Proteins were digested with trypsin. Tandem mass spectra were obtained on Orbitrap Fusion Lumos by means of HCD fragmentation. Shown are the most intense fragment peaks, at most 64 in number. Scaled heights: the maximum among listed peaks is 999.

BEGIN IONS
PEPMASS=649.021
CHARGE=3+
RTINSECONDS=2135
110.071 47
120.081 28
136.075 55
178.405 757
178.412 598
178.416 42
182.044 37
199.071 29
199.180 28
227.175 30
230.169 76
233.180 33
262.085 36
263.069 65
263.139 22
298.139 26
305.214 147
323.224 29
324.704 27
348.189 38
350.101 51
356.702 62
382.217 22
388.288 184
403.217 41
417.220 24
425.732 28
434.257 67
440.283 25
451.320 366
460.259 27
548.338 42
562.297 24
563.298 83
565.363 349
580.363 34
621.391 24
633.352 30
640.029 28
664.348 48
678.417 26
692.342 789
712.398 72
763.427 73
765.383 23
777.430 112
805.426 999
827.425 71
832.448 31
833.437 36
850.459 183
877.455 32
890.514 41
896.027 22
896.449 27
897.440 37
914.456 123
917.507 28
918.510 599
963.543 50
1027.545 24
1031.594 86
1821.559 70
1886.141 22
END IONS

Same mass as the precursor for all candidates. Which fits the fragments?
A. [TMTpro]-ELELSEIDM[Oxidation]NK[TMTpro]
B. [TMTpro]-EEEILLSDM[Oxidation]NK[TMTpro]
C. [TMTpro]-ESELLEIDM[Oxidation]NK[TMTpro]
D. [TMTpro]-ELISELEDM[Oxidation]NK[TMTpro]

(B)

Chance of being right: 0.99
Marked peaks: 451.320: y1; 565.363: y2; 712.398: y3; 356.702: y3++; 827.425: y4; 914.456: y5; 1027.545: y6; 434.257: b1; 563.298: b2; 692.342: b3; 805.426: b4; 918.510: b5; 1031.594: b6; 548.338: y2-NH3; 324.704: y3-CH4SO++; 348.189: y3-NH3++; 763.427: y4-CH4SO; 850.459: y5-CH4SO; 896.449: y5-H2O; 963.543: y6-CH4SO; 664.348: a3; 777.430: a4; 890.514: a5; 199.180: internal IL-CO; 227.175: internal IL; 262.085: internal M[Oxidation]N; 263.069: internal DM[Oxidation]; 350.101: internal SDM[Oxidation]; 305.214: cleaved tag